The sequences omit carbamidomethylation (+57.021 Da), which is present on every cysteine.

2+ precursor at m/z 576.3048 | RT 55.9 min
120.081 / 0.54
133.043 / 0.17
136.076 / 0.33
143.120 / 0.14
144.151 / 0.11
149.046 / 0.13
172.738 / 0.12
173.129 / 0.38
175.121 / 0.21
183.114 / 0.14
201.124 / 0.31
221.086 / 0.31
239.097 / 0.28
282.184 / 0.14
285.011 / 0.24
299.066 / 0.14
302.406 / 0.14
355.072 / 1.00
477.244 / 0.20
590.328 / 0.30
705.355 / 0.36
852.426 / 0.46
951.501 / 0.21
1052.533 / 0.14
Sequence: VTVFDITSNR (0.99)
Modified residues: none; Elemental formula: C50H82N14O17; Matched intensity: 52%; Observed mass: 1150.595 Da
What each peak is:
120.081,imm. F
173.129,a(2)+
175.121,y(1)+
183.114,b(2)-H2O+
201.124,b(2)+
282.184,b(3)-H2O+
477.244,y(4)+
590.328,y(5)+
705.355,y(6)+
852.426,y(7)+
951.501,y(8)+
1052.533,y(9)+

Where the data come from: The sample under study is from Arabidopsis thaliana. Enzymatic digestion was performed using trypsin. Fragment spectra were generated by HCD and measured on Orbitrap Exploris 480.